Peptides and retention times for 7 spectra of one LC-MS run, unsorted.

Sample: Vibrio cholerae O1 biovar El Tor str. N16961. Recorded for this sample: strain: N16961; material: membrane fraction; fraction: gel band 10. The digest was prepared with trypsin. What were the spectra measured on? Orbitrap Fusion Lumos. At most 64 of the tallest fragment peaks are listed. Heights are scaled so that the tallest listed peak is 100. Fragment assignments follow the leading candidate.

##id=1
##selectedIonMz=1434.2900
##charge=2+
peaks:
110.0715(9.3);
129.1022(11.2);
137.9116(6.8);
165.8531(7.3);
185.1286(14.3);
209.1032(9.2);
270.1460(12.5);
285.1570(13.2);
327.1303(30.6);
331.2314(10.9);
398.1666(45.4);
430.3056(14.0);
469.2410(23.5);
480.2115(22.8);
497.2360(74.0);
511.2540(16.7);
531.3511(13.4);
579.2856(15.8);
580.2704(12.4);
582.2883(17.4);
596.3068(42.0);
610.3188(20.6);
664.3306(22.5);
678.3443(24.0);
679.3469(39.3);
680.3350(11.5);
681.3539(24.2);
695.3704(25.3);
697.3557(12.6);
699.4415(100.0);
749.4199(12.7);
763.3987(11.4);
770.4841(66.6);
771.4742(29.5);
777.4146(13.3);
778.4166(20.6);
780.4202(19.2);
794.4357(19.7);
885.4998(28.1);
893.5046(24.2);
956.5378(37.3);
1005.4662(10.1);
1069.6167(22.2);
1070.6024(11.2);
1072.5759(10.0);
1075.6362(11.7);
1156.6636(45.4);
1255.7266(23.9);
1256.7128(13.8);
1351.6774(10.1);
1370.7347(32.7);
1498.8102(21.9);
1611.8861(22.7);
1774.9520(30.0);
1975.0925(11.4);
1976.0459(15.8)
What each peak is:
331.23: y(3)
430.31: y(4)
531.35: y(5)
699.44: y(7)
770.48: y(8)
885.50: y(9)
956.54: y(10)
1069.62: y(11)
1156.66: y(12)
1255.73: y(13)
1370.73: y(14)
1498.81: y(15)
1611.89: y(16)
1774.95: y(17)
1975.09: y(19)
185.13: b(2)
695.37: b(7)
794.44: b(8)
893.50: b(9)
1256.71: b(12)
129.10: y(1)-H2O
678.34: b(7)-NH3
777.41: b(8)-NH3
270.15: int(PAT)
285.16: int(NAV)
327.13: int(PDN)
398.17: int(PDNA)
497.24: int(PDNAV)
596.31: int(PDNAVV)
First choice: IALPDNAVVTVYLQDVSLADAPATVIAK [high]
Eluted at 24.8 min

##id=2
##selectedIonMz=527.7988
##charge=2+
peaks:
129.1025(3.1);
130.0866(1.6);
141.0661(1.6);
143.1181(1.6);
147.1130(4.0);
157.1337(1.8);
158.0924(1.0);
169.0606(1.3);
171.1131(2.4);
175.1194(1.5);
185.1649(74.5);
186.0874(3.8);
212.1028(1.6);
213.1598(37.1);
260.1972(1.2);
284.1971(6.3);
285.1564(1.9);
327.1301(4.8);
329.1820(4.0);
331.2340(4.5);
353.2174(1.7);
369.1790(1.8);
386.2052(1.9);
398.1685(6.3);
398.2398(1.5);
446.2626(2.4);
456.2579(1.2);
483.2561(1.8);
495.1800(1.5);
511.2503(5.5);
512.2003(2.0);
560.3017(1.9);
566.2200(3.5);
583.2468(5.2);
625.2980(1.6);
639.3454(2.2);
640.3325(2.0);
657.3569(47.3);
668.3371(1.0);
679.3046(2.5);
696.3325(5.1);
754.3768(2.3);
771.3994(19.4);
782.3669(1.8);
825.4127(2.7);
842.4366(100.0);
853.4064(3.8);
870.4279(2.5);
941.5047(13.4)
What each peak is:
147.11: y(1)
260.20: y(2)
331.23: y(3)
446.26: y(4)
560.30: y(5)
657.36: y(6)
329.18: y(6)++
771.40: y(7)
386.21: y(7)++
842.44: y(8)
941.50: y(9)
213.16: b(2)
284.20: b(3)
398.24: b(4)
129.10: y(1)-H2O
130.09: y(1)-NH3
639.35: y(6)-H2O
640.33: y(6)-NH3
754.38: y(7)-NH3
825.41: y(8)-NH3
185.16: a(2)
143.12: int(VA-CO)
158.09: int(AN-CO)
171.11: int(VA)
186.09: int(AN)
212.10: int(NP)
285.16: int(VAN)
327.13: int(PND)
398.17: int(PNDA)
511.25: int(PNDAI)
First choice: IVANPNDAIK [high]
Eluted at 14.4 min

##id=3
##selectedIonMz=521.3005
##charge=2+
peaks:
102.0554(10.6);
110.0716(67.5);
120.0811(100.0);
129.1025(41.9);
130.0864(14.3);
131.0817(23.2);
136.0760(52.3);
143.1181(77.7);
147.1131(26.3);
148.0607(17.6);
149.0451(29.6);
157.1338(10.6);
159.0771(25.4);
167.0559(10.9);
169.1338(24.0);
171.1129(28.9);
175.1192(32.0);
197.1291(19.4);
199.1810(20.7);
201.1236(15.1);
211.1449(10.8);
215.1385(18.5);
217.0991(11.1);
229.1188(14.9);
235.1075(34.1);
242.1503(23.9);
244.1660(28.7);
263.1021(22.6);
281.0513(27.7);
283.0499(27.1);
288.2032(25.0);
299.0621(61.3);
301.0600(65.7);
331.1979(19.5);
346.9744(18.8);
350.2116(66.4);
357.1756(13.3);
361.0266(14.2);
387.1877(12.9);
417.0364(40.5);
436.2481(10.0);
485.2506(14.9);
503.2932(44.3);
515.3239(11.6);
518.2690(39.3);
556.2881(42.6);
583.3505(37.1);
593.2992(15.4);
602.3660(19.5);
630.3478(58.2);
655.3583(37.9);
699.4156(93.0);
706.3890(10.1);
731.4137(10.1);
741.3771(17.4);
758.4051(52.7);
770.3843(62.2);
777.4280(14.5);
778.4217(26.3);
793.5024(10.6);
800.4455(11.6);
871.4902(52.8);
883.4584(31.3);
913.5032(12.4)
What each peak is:
147.11: y(1)
244.17: y(2)
331.20: y(3)
515.32: y(5)
630.35: y(6)
758.41: y(7)
871.49: y(8)
436.25: y(8)++
171.11: b(2)
129.10: y(1)-H2O
130.09: y(1)-NH3
741.38: y(7)-NH3
143.12: a(2)
357.18: int(LQD)
387.19: int(DIAS)
First choice: GILQDIASPK [high]
Eluted at 21.2 min

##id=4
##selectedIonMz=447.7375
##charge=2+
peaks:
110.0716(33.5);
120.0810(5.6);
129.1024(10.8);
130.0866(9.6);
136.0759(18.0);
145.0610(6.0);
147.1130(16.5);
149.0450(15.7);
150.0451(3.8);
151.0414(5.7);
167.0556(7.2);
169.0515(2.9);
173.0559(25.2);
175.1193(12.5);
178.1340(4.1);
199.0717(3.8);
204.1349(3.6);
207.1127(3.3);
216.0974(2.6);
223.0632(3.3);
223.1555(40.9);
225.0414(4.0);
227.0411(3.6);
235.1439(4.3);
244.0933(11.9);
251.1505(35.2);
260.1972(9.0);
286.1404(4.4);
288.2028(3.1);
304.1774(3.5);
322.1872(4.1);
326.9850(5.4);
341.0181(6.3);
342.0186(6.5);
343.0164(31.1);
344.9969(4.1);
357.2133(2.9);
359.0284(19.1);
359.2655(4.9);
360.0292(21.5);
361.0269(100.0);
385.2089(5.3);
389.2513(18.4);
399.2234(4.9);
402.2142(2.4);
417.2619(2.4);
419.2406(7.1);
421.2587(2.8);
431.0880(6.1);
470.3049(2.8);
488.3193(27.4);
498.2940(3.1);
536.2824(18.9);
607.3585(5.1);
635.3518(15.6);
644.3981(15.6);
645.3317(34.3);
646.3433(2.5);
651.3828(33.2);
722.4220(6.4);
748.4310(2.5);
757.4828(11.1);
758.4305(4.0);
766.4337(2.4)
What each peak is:
175.12: y(1)
288.20: y(2)
389.25: y(3)
488.32: y(4)
651.38: y(5)
722.42: y(6)
173.06: b(2)
244.09: b(3)
470.30: y(4)-H2O
145.06: a(2)
216.10: a(3)
136.08: imm Y
First choice: DGAYVTLR [high]
Eluted at 16.6 min

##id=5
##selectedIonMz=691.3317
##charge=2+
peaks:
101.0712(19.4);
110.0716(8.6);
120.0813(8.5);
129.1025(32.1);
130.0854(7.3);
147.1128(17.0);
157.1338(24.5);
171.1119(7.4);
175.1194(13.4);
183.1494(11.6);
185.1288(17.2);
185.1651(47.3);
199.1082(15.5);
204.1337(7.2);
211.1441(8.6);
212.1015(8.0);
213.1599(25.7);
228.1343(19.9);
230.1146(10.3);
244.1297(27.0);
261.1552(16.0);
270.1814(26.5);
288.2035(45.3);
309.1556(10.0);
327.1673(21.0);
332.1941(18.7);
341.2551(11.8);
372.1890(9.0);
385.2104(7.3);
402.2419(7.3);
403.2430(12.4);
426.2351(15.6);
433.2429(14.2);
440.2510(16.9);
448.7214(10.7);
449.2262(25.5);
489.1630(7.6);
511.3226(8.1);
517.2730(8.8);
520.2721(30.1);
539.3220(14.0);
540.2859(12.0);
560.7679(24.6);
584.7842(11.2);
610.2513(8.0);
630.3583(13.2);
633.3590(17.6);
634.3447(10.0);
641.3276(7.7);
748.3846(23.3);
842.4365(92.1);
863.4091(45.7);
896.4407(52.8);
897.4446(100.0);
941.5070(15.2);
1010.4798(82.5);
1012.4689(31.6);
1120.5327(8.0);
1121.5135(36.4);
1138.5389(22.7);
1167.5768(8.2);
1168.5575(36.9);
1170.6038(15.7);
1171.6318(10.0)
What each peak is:
147.11: y(1)
332.19: y(3)
433.24: y(4)
520.27: y(5)
633.36: y(6)
748.38: y(7)
863.41: y(8)
1010.48: y(9)
1138.54: y(10)
244.13: b(3)
372.19: b(4)
129.10: y(1)-H2O
130.09: y(1)-NH3
1120.53: y(10)-H2O
1121.51: y(10)-NH3
560.77: y(10)-H2O++
101.07: imm Q
120.08: imm F
First choice: SGVQFDDLSTGQK [high]
Likely also present: LPTQVPDIGQANK (2+, m/z 690.88): b(2) 211.14, y(2) 261.16, b(4) 440.25, y(5) 517.27, b(5) 539.32, y(6) 630.36, y(8) 842.44, y(9) 941.51
Eluted at 18.2 min

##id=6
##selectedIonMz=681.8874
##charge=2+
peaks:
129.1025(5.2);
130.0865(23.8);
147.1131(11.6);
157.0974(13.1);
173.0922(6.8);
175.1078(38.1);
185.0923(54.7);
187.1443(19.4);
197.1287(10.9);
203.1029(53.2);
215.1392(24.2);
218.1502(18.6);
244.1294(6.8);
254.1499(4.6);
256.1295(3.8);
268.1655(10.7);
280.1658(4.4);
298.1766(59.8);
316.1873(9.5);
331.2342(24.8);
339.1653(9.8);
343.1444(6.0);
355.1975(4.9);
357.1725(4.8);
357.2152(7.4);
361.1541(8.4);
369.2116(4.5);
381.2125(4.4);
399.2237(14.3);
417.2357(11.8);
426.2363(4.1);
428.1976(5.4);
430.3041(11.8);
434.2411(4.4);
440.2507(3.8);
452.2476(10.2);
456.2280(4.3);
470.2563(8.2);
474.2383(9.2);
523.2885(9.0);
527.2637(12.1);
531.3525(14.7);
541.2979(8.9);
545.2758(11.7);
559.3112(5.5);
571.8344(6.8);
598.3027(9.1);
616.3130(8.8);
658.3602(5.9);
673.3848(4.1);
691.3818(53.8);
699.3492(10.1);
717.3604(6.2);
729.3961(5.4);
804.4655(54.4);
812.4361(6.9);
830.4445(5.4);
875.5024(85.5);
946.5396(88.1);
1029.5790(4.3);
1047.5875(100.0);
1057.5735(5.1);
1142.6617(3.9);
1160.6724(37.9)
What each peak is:
147.11: y(1)
218.15: y(2)
331.23: y(3)
430.30: y(4)
531.35: y(5)
691.38: y(6)
804.47: y(7)
875.50: y(8)
946.54: y(9)
1047.59: y(10)
1160.67: y(11)
203.10: b(2)
316.19: b(3)
417.24: b(4)
559.31: b(6)
129.10: y(1)-H2O
130.09: y(1)-NH3
1029.58: y(10)-H2O
1142.66: y(11)-H2O
571.83: y(11)-H2O++
185.09: b(2)-H2O
298.18: b(3)-H2O
399.22: b(4)-H2O
470.26: b(5)-H2O
541.30: b(6)-H2O
175.11: a(2)
173.09: int(TA)
187.14: int(TL-CO)
197.13: int(TL-H2O)
215.14: int(TL)
244.13: int(TAA)
343.14: int(C[+57.0215]TV-H2O)
357.22: int(LTAA)
361.15: int(C[+57.0215]TV)
474.24: int(IC[+57.0215]TV)
First choice: TTLTAAIC[+57.0215]TVLAK [high]
Eluted at 23.0 min

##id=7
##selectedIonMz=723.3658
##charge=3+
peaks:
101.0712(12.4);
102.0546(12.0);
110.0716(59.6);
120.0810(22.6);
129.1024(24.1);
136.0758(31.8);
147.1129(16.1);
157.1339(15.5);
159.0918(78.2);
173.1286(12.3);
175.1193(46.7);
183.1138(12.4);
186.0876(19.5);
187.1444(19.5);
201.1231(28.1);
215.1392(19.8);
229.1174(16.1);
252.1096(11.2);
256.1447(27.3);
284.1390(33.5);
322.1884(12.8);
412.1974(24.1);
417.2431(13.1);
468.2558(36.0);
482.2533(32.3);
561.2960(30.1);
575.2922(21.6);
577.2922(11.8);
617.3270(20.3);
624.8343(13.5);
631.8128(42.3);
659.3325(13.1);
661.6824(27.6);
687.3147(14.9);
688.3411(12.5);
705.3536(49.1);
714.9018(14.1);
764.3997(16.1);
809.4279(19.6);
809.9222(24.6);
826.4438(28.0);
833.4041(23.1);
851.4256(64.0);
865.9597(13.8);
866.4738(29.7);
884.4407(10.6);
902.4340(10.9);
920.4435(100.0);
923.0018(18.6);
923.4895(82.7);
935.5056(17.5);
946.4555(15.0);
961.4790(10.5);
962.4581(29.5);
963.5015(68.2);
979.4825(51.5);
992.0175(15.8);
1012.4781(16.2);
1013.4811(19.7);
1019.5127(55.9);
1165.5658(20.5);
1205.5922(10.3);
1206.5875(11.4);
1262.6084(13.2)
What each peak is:
175.12: y(1)
577.29: y(5)
705.35: y(7)
833.40: y(8)
920.44: y(9)
1019.51: y(10)
1205.59: y(11)
229.12: b(2)
826.44: b(7)
963.50: b(8)
482.25: b(8)++
575.29: b(9)++
624.83: b(10)++
902.43: y(9)-H2O
961.48: y(17)-H2O++
659.33: b(11)-H2O++
201.12: a(2)
935.51: a(8)
186.09: int(QG)
252.11: int(NH)
101.07: imm Q
110.07: imm H
159.09: imm W
1206.59: y(11) 13C
First choice: LDLDRVNHWVSQGASLSDR [high]
Eluted at 21.4 min